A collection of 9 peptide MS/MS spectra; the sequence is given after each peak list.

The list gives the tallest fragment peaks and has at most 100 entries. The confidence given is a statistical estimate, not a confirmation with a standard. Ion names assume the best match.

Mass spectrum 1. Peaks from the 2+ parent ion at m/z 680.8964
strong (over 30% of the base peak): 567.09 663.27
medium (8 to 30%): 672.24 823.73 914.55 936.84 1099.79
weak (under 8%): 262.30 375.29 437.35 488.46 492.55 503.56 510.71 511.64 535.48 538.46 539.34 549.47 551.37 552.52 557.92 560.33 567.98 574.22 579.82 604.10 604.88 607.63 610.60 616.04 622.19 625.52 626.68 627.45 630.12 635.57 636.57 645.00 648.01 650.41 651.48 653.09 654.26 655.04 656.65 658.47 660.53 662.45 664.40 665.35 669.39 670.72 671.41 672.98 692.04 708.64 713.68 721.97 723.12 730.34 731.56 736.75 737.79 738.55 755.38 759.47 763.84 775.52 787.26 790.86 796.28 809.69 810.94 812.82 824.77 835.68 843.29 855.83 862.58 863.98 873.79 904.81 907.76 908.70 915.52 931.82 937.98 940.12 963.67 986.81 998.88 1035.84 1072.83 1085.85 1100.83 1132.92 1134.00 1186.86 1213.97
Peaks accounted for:
mz,ion
262.30,y2
375.29,y3
488.46,y4
538.46,b5
567.09,y10^2+
635.57,y5
636.57,y5 isotope
672.24,precursor-H2O^2+
708.64,b7-H2O
823.73,y7
824.77,y7 isotope
936.84,y8
937.98,y8 isotope
986.81,b9
1035.84,y9
1099.79,b10
1100.83,b10 isotope
1132.92,y10
1134.00,y10 isotope
1186.86,b11
Peptide: DLPVLSTFLISR (99%)
Mass error: +1.5 ppm
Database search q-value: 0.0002

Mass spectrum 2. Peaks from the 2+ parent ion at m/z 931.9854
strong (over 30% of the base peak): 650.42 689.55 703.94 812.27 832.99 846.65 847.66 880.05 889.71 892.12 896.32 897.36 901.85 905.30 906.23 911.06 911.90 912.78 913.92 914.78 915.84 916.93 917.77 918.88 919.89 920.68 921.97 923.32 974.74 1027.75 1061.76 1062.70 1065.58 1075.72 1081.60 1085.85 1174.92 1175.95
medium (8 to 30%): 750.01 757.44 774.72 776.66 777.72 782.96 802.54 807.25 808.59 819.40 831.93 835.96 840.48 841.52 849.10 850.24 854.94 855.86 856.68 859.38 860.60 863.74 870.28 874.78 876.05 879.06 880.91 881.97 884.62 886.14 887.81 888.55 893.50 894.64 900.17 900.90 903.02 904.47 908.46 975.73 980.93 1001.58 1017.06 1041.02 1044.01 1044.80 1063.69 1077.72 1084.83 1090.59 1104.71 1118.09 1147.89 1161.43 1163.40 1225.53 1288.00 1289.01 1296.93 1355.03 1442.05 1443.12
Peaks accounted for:
mz,ion
650.42,y6
689.55,b6
802.54,b7
846.65,y8
889.71,b8
923.32,precursor-H2O^2+
974.74,y9
975.73,y9 isotope
1061.76,y10
1062.70,y10 isotope
1174.92,y11
1175.95,y11 isotope
1288.00,y12
1289.01,y12 isotope
1296.93,b12-H2O
Peptide: AIEMMLLSKPVTSEEGK (98%)
Mass error: +1.8 ppm
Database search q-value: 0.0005

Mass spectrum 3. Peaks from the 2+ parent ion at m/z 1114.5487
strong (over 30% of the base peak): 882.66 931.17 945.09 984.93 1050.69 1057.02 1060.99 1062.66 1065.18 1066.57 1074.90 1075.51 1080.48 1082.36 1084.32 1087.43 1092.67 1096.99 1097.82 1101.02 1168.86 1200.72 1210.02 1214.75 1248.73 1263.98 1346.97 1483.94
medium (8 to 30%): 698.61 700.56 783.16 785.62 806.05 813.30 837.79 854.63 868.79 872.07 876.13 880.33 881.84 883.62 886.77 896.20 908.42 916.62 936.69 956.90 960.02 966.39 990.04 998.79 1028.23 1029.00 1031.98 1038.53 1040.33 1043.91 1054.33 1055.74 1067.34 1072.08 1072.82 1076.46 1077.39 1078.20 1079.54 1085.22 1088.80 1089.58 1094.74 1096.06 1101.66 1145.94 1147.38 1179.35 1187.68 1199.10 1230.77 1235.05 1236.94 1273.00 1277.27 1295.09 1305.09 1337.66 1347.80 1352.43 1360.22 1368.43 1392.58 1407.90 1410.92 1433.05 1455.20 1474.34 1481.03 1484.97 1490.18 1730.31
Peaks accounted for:
mz,ion
854.63,a8
882.66,b8
883.62,b8 isotope
984.93,y18^2+
1346.97,y12
1347.80,y12 isotope
1483.94,y13
1484.97,y13 isotope
Peptide: FIVEAANHPTEPEADEIFAK (90%)
Mass error: +1.4 ppm
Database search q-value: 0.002

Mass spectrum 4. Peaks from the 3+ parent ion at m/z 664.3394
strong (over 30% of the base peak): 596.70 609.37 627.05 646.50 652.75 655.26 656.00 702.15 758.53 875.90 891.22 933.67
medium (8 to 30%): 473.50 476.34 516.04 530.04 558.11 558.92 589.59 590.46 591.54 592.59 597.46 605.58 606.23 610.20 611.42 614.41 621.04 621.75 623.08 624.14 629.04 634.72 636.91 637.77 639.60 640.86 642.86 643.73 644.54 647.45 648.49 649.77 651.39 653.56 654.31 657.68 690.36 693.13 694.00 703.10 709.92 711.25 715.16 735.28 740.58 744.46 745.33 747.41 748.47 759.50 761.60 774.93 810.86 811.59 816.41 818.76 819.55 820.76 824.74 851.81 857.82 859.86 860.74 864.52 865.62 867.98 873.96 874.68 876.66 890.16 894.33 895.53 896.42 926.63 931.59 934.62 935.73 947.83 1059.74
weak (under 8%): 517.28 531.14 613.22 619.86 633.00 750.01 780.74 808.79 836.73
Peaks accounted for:
mz,ion
473.50,b8^2+
476.34,y3
530.04,b9^2+
589.59,y4
590.46,y4 isotope
623.08,b11^2+
627.05,y16^3+
702.15,b13^2+
747.41,y6
748.47,y6 isotope
758.53,b14^2+
780.74,b7-H2O
836.73,y14-H2O^2+
851.81,b15^2+
933.67,y8
934.62,y8 isotope
Peptide: LSTRPENFLGESALWDR (95%)
Mass error: +2.8 ppm
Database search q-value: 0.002

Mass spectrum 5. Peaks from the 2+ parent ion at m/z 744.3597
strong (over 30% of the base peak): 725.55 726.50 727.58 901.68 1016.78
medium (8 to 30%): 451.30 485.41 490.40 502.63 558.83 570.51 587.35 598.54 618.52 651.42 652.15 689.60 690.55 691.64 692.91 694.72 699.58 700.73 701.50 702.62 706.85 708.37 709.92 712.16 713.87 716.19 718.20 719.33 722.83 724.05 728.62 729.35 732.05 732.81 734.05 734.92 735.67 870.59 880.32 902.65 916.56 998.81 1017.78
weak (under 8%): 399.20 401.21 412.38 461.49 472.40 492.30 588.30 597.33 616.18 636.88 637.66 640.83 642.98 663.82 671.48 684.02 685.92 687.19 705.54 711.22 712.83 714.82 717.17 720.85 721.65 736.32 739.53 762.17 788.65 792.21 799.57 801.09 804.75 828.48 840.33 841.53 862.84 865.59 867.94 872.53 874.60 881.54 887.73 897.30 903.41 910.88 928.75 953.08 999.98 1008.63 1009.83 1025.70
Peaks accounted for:
mz,ion
490.40,y4
587.35,b6
588.30,b6 isotope
618.52,y5
689.60,y6
690.55,y6 isotope
735.67,precursor-H2O^2+
870.59,b9
901.68,y8
902.65,y8 isotope
1016.78,y9
1017.78,y9 isotope
Peptide: ADADVDPDAKPFAR (99%)
Mass error: -0.3 ppm
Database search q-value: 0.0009

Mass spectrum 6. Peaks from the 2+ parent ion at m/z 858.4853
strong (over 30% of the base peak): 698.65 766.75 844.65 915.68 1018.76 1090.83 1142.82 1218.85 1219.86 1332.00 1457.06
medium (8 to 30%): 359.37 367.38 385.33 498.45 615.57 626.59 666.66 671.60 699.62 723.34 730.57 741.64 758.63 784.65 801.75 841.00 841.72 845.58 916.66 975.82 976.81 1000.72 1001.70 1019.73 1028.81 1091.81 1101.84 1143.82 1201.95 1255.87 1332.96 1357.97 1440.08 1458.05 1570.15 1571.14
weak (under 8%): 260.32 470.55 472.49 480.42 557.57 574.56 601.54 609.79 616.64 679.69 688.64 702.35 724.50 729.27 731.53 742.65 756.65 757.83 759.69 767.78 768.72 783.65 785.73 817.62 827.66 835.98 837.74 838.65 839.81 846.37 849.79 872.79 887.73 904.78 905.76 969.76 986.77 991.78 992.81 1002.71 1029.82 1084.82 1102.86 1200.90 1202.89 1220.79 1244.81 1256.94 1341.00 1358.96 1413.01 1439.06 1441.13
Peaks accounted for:
mz,ion
260.32,y2
359.37,y3
367.38,b4-H2O
385.33,b4
470.55,a5
472.49,y4
498.45,b5
601.54,y5
626.59,b6
666.66,y11^2+
698.65,y6
699.62,y6 isotope
723.34,y12^2+
741.64,b7
742.65,b7 isotope
766.75,y13^2+
827.66,a8
837.74,b8-H2O
838.65,b8-NH3
839.81,b8-NH3 isotope
849.79,precursor-H2O^2+
975.82,y8
976.81,y8 isotope
1000.72,b9-H2O
1001.70,b9-NH3
1002.71,b9-NH3 isotope
1018.76,b9
1019.73,b9 isotope
1090.83,y9
1091.81,y9 isotope
1200.90,y10-H2O
1218.85,y10
1219.86,y10 isotope
1244.81,b11
1332.00,y11
1332.96,y11 isotope
1341.00,b12-NH3
1357.97,b12
1358.96,b12 isotope
1439.06,b13-H2O
1457.06,b13
1458.05,b13 isotope
1570.15,b14
1571.14,b14 isotope
Peptide: AISLLQDNYPELVIK (99%)
Mass error: +3.2 ppm
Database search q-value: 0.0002

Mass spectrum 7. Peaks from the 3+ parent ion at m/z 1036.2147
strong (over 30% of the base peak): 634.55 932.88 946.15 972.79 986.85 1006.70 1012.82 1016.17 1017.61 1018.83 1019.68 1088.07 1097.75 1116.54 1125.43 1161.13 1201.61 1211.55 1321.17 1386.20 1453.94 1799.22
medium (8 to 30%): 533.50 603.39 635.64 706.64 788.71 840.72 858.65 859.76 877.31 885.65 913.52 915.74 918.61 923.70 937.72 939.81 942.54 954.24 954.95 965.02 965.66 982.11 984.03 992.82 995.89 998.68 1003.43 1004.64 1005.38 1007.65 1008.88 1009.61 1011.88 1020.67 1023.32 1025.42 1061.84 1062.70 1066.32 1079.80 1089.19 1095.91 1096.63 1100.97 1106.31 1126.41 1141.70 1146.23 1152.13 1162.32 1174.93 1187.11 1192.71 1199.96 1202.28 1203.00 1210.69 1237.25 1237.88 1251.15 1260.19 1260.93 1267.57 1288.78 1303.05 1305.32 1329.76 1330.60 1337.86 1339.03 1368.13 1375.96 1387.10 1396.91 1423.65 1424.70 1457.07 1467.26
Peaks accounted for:
mz,ion
533.50,y5
634.55,y6
635.64,y6 isotope
840.72,b9-H2O
858.65,b9
885.65,b20^2+
915.74,b10
932.88,y9
954.95,y18^2+
972.79,b11
1061.84,y10
1088.07,b23^2+ or y22-H2O^2+
1100.97,b13
1125.43,y23^2+
1174.93,y11
1199.96,b14
1201.61,b25^2+ or y25-H2O^2+
1337.86,y12
1386.20,b29-H2O^2+
1423.65,b30^2+
Peptide: TLESSAVVAGGGAVEAALSVYLENLATTLGSR (90%)
Mass error: +0.9 ppm
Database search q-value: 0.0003

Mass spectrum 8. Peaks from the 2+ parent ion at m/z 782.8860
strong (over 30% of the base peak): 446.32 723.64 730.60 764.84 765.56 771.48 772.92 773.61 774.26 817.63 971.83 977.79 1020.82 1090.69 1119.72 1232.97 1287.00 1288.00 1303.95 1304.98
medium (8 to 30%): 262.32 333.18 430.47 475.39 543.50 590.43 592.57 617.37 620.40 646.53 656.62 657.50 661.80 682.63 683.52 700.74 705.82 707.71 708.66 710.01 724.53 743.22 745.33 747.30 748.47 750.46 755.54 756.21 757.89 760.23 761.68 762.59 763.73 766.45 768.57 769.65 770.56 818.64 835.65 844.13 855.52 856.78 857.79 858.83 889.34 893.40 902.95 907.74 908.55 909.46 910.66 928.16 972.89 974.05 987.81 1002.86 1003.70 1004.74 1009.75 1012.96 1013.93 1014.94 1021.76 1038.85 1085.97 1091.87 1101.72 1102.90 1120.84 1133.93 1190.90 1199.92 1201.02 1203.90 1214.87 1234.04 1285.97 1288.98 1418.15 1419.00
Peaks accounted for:
mz,ion
262.32,y2
333.18,y3
446.32,y4
475.39,b4
730.60,y7
748.47,b6
773.61,precursor-H2O^2+
817.63,y8
818.64,y8 isotope
835.65,b7
1003.70,y9
1004.74,y9 isotope
1020.82,b9
1021.76,b9 isotope
1090.69,y10
1091.87,y10 isotope
1101.72,b10-H2O
1102.90,b10-H2O isotope
1119.72,b10
1120.84,b10 isotope
1203.90,y11
1214.87,b11-H2O
1232.97,b11
1234.04,b11 isotope
1303.95,b12
1304.98,b12 isotope
1419.00,b13
Peptide: DFVLSWSNAVLADQ (99%)
Mass error: +0.3 ppm
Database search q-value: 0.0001

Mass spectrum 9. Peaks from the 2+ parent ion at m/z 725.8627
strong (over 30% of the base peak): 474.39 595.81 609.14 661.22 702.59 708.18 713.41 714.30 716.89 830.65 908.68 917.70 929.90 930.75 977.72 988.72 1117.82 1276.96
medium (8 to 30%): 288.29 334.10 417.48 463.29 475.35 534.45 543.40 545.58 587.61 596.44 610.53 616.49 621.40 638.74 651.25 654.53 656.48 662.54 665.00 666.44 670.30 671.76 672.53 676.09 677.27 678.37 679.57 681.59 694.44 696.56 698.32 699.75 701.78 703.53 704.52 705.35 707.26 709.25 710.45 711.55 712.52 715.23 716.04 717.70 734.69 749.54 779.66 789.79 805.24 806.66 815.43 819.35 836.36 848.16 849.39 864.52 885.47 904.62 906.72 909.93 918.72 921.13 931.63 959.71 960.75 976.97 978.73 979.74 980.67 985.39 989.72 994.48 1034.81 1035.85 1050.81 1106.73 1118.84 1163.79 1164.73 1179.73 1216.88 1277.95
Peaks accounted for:
mz,ion
474.39,y4
475.35,y4 isotope
543.40,b6
545.58,y5
616.49,y6
654.53,b7-H2O
672.53,b7
716.89,precursor-H2O^2+
779.66,y7
906.72,b9
908.68,y8
959.71,b10-H2O
960.75,b10-H2O isotope
977.72,b10
978.73,b10 isotope
979.74,y9
980.67,y9 isotope
1050.81,y10
1106.73,b11
1179.73,y11
1276.96,b13
1277.95,b13 isotope
Peptide: TGIEAAEYAAEVAR (99%)
Mass error: +0.6 ppm
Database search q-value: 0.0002

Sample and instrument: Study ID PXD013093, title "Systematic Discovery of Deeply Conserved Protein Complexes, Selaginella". Species: Selaginella moellendorffii. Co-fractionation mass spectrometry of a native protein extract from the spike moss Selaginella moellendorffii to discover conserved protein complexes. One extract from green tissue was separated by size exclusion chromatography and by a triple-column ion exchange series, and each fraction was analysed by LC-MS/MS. Cleaved with trypsin. Measured on Orbitrap Fusion Lumos. Fragments were measured at unit resolution, so match them within 0.5 m/z.